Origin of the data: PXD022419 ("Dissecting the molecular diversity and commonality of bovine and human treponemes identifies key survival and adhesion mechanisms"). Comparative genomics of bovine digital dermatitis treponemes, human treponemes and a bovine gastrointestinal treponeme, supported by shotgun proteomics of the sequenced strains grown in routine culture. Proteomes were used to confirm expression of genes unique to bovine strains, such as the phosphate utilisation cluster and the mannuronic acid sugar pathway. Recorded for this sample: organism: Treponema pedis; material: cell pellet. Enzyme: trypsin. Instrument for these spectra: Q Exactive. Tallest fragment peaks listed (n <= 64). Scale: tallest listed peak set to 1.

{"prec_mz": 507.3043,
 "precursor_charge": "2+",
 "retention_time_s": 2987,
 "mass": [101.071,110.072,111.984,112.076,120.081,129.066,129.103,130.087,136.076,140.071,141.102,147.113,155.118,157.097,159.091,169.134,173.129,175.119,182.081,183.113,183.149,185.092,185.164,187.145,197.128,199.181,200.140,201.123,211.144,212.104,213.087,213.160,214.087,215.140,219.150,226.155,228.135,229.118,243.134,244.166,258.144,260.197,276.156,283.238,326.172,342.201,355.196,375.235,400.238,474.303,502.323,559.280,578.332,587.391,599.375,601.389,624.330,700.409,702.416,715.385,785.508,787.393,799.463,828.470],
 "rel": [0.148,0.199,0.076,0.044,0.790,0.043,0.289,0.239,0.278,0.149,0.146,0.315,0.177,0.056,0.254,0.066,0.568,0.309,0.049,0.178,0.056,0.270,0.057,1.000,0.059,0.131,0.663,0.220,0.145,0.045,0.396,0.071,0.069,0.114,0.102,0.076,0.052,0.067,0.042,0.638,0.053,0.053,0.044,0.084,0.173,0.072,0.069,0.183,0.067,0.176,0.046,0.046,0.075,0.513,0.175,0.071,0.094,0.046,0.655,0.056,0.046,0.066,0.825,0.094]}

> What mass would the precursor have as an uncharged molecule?
Applying (m/z − 1.00728) × 2 yields 1012.594 Da.

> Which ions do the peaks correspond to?
175.12 = y1 +R, 375.24 = y3 +SL, 474.30 = y4 +V, 587.39 = y5 +L, 702.42 = y6 +D, 799.46 = y7 +P, 400.24 = y7++, 215.14 = b2 +TL, 197.13 = b2-H2O, 187.15 = a2, 326.17 = int. LPD

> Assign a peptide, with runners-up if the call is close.
TLPDLVSLR
How sure: near certain, 99%
Not ruled out: none found

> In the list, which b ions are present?
b2.

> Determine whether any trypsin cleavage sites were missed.
No, none.

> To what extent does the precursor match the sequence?
With a calculated m/z of 507.3031, the error comes to +2.3 ppm.